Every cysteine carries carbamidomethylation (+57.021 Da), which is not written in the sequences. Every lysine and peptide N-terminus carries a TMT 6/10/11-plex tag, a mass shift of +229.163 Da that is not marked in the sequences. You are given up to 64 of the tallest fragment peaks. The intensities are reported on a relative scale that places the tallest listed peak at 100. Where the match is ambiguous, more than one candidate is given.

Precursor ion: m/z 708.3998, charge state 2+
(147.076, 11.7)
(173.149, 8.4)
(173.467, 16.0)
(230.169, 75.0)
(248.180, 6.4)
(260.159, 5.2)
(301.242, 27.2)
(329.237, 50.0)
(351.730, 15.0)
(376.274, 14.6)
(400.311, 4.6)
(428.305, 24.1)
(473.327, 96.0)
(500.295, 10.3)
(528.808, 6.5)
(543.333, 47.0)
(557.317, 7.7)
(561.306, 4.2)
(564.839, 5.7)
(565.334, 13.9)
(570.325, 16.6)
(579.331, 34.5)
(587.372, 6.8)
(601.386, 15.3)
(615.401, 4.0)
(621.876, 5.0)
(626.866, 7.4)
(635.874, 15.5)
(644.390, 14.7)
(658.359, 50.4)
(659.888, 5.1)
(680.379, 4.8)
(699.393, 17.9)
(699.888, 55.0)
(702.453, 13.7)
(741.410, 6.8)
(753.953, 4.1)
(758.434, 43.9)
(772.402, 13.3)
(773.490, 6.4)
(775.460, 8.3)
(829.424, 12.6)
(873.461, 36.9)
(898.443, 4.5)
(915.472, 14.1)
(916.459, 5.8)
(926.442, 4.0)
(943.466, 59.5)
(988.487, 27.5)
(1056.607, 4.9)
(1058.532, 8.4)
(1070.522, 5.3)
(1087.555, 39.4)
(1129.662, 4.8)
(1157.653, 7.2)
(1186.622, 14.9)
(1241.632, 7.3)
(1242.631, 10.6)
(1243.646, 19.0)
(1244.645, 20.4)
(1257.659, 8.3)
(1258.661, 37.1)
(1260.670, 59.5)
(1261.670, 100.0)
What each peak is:
230.169 → whole tag
301.242 → a1
329.237 → b1
376.274 → y1
400.311 → a2
428.305 → b2
473.327 → y2
543.333 → b3
587.372 → y3
644.390 → y4
658.359 → b4
699.393 → prec-H2O²⁺
699.888 → prec-NH3²⁺
741.410 → y5-NH3
758.434 → y5
772.402 → b5
829.424 → b6
873.461 → y6
915.472 → a7
926.442 → b7-NH3
943.466 → b7
988.487 → y7
1070.522 → y8-NH3
1087.555 → y8
Peptide call: VVDDNGNPK
Probability correct: 0.99
Modifications: only the fixed ones | Theoretical neutral mass: 1414.7822 Da | Mass error: +2.0 ppm | Matched intensity: 57% | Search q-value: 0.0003 | From protein: Ribosome-associated molecular chaperone SSB1 (SSB1, G0SCU5) | Position in protein: 97-105 | Precursor neutral mass: 1414.785 Da

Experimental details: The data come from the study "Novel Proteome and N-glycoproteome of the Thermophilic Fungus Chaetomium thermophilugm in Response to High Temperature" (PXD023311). The specimen is from Thermochaetoides thermophila. Digestion was done with trypsin. The peptide ions were fragmented by HCD; the mass spectrometer was Q Exactive Plus.